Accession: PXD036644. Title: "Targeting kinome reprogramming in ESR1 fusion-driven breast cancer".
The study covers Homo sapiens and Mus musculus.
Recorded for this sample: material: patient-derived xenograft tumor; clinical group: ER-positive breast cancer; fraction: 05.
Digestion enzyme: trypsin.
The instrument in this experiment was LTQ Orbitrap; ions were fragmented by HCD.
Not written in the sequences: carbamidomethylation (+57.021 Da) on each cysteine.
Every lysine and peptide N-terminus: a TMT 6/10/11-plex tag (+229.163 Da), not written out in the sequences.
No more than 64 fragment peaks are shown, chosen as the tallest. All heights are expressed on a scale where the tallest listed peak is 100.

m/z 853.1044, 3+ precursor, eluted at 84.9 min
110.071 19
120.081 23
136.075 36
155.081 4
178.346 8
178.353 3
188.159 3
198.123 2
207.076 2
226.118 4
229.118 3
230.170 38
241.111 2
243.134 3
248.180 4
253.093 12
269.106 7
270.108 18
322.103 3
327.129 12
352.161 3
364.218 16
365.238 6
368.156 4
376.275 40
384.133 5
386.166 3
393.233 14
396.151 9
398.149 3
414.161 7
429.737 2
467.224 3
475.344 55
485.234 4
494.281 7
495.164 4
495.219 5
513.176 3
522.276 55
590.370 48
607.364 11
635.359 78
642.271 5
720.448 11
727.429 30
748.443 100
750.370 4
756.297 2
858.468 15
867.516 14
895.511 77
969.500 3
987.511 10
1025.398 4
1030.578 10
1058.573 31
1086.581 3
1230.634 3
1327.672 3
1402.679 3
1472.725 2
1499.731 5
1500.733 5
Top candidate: YELLFYPGDGSVEMHDVK (confidence 0.99)
Mods: only the fixed ones
Monoisotopic mass: 2556.2976 Da
From protein: Nucleoside diphosphate kinase homolog 7 (NME7, Q9Y5B8)
Location: 24-41
Measured neutral mass: 2556.291 Da
Peak identities: 376.275 -> y1 | 475.344 -> y2 | 590.370 -> y3 | 727.429 -> y4 | 364.218 -> y4^2 | 858.468 -> y5 | 429.737 -> y5^2 | 987.511 -> y6 | 1086.581 -> y7 | 1230.634 -> y9 | 1402.679 -> y11 | 1499.731 -> y12 | 750.370 -> y12^2 | 393.233 -> b1 | 522.276 -> b2 | 635.359 -> b3 | 748.443 -> b4 | 895.511 -> b5 | 1058.573 -> b6 | 1327.672 -> b9 | 969.500 -> y6-18 | 365.238 -> a1 | 494.281 -> a2 | 607.364 -> a3 | 720.448 -> a4 | 867.516 -> a5 | 1030.578 -> a6 | 155.081 -> int. PG | 229.118 -> int. VE | 241.111 -> int. MH-28 | 243.134 -> int. EL | 253.093 -> int. HD | 269.106 -> int. MH | 270.108 -> int. PGD | 327.129 -> int. PGDG | 352.161 -> int. HDV | 384.133 -> int. MHD | 398.149 -> int. EMH | 414.161 -> int. PGDGS | 513.176 -> int. EMHD | 110.071 -> H immonium | 120.081 -> F immonium | 136.075 -> Y immonium | 230.170 -> intact tag | 1500.733 -> y12 M+1